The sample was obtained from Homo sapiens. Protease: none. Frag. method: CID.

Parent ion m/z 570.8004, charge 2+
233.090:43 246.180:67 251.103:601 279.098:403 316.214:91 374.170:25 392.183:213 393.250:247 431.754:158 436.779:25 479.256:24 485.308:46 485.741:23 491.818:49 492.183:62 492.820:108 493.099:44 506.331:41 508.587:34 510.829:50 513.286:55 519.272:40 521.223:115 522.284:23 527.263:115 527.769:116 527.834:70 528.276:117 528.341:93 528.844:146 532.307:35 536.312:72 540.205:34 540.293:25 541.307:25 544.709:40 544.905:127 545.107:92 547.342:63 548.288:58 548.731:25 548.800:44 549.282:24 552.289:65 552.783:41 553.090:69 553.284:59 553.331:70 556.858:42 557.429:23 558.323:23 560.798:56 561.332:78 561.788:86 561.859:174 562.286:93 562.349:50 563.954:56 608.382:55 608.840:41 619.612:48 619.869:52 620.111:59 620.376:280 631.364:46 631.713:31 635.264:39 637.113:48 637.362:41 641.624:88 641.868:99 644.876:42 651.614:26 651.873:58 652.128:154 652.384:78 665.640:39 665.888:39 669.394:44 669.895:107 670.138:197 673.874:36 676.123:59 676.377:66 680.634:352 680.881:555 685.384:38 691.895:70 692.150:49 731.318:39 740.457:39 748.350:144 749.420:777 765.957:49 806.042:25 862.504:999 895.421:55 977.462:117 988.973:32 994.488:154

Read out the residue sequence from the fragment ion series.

A neutral mass of 1139.586 Da follows from the precursor at m/z 570.8004 with charge 2+.

y ions: C-terminus first, starting mass water plus a proton (19.018):
y2 246.180: +227.162 = possibly K + V
y3 393.250: +147.070 = F
y4 506.331: +113.081 = L/I
y5 620.376: +114.045 = N
y6 749.420: +129.044 = E
y7 862.504: +113.084 = L/I
Last y ion to MH+: 278.09 = possibly D + Y, or F + M, or M + M(+15.99)

The b series goes from the N-terminus, and its starting value is a proton (1.007):
b2 279.098: +278.091 = possibly D + Y, or F + M, or M + M(+15.99)
b3 392.183: +113.085 = L/I
b4 521.223: +129.040 = E
b5 635.264: +114.041 = N
b6 748.350: +113.086 = L/I
b7 895.421: +147.071 = F
b8 994.488: +99.067 = V
From the final b ion to the full peptide (MH+, water subtracted): 128.09 = K

So far the sequence reads [278.091 Da]LENLFVK, with masses in place of the unread parts. L = Leu or Ile.

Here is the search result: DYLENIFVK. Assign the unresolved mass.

The gap of 278.091 is DY, calculated 278.090.
Whole peptide: calculated 1139.586 Da, measured 1139.586.

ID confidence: 99%
Peak assignments:
246.180 y2
393.250 y3
506.331 y4
620.376 y5
749.420 y6
862.504 y7
431.754 y7++
513.286 y8++
279.098 b2
392.183 b3
521.223 b4
635.264 b5
748.350 b6
895.421 b7
994.488 b8
374.170 b3-H2O
731.318 b6-NH3
977.462 b8-NH3
251.103 a2
561.788 precursor-H2O++
562.286 precursor-NH3++